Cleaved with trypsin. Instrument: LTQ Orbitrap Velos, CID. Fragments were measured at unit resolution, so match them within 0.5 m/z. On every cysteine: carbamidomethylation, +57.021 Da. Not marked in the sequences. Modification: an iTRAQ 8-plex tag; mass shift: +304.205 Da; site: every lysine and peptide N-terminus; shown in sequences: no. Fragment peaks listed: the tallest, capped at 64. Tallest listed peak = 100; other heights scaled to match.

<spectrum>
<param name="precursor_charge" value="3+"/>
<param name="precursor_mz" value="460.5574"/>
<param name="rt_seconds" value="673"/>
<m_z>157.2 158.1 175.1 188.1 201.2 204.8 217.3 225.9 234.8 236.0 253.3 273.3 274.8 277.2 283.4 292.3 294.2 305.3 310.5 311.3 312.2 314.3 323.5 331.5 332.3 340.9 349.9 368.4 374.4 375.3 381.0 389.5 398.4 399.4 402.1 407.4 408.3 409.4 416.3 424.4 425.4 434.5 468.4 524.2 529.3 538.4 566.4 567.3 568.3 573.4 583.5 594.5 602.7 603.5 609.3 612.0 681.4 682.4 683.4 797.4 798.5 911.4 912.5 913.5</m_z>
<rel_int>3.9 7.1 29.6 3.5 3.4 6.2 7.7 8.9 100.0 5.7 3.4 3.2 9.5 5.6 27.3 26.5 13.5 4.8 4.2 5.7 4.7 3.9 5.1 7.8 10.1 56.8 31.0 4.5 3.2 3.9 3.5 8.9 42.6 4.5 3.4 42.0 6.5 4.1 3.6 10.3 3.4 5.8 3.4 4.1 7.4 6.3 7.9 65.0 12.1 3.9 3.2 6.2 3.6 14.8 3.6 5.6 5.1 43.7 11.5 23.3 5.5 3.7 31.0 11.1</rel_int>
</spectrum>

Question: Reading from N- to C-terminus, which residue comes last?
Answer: Arginine, i.e. R.

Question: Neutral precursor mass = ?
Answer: Neutral mass: 1378.650 Da; formula: (m/z − 1.00728) × 3.

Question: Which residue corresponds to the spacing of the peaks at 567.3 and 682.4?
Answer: It works out to 115.1, which fits aspartate (D) (residue mass 115.0).

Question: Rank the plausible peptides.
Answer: FDDDDHRR (prob. 0.98)

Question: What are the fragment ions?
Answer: y3++ 234.8, b2+ 567.3, y5-H2O++ 340.9, b3+ 682.4, y6-H2O++ 398.4, y6++ 407.4, b5+ 912.5, y5++ 349.9, y1+ 175.1, y4-H2O++ 283.4, y4++ 292.3, b4+ 797.4, b7++ 603.5, b2+ iso1 568.3, b3+ iso1 683.4, b5+ iso1 913.5, a1+ 424.4, y4-NH3+ 566.4, y1-NH3+ 158.1, b4+ iso1 798.5, y2-NH3+ 314.3, y3+ 468.4, y4+ 583.5

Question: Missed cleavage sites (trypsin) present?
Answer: Missed cleavage count: 1; located after R7.

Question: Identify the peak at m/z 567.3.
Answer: m/z 567.3 is due to b2+, that is, the first 2 residues (FD), charge 1+.

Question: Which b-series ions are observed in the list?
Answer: b2, b3, b4, b5 and b7.

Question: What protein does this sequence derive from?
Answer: Lupus La protein homolog (Ssb, P38656, Rattus norvegicus), residues 379 to 386 (other genes whose proteins hold it: 1).